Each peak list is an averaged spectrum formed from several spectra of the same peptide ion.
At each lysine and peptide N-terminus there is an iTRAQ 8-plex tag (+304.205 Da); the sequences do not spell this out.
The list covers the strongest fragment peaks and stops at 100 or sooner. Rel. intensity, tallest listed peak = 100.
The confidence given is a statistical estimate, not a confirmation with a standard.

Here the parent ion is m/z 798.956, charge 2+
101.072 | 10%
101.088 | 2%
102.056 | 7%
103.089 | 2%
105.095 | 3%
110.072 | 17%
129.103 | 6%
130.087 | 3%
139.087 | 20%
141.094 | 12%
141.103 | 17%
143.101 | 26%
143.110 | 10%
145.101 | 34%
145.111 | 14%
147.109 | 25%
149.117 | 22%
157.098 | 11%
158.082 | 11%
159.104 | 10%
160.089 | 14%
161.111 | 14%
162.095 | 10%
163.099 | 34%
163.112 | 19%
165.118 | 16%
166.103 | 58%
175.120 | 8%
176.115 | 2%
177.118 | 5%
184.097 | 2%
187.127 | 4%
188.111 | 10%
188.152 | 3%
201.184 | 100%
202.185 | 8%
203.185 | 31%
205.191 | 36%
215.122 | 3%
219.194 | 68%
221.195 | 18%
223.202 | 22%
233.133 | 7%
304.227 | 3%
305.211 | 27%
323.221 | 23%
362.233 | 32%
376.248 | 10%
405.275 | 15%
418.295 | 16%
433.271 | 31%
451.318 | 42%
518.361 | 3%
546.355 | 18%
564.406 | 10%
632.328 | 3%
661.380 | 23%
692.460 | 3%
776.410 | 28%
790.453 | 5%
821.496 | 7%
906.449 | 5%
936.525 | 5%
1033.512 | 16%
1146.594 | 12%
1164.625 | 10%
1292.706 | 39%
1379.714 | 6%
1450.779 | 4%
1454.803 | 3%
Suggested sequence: GALDDEQLK
Estimated probability: 99%
Other contenders: none close
Modifications: only the fixed ones
Chemical formula: C55[13C]14H117N17[15N]2O23
Calculated mass: 1595.8980 Da
Backbone bonds with an ion: 8 of 8
Species: Escherichia coli
Order not fixed by the main ion series: none
Peak annotations: 101.072 Q immonium, 102.056 E immonium, 305.211 intact tag, 362.233 b1+, 405.275 a2+, 433.271 b2+, 451.318 y1+, 518.361 a3+, 546.355 b3+, 564.406 y2+, 661.380 b4+, 692.460 y3+, 776.410 b5+, 790.453 p-NH3++, 821.496 y4+, 936.525 y5+, 1033.512 b7+, 1146.594 b8+, 1164.625 y7+

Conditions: Derived from Escherichia coli. Fragment ions were generated by HCD.